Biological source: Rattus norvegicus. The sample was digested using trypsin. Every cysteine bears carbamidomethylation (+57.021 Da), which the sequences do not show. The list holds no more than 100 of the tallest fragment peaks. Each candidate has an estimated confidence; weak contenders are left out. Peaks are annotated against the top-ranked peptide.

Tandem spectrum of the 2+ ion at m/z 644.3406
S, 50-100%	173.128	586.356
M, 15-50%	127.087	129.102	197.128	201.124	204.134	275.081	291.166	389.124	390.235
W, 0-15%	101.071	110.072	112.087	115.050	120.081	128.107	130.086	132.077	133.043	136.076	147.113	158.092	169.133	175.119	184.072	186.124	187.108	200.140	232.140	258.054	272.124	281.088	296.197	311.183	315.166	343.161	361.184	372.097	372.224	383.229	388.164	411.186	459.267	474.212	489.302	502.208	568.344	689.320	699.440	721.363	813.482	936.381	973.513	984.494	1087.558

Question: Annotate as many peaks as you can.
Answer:
| m/z | ion |
|---|---|
| 129.102 | y1-18 |
| 130.086 | y1-17 |
| 133.043 | imm C(cam) |
| 147.113 | y1 |
| 169.133 | int(PV-28) |
| 173.128 | a2 |
| 186.124 | y2-18 |
| 187.108 | y2-17 |
| 197.128 | int(PV) |
| 201.124 | b2 |
| 204.134 | y2 |
| 275.081 | int(NC) |
| 291.166 | y3 |
| 296.197 | int(PVV) |
| 315.166 | b3 |
| 372.224 | y4-18 |
| 383.229 | int(PVVS) |
| 388.164 | int(CNI) |
| 389.124 | int(NCN) |
| 390.235 | y4 |
| 489.302 | y5 |
| 502.208 | int(NCNI) |
| 568.344 | y6-18 |
| 586.356 | y6 |
| 699.440 | y7 |
| 813.482 | y8 |
| 973.513 | y9 |
| 1087.558 | y10 |

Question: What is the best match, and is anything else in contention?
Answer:
- TVNCNIPVVSGK 0.99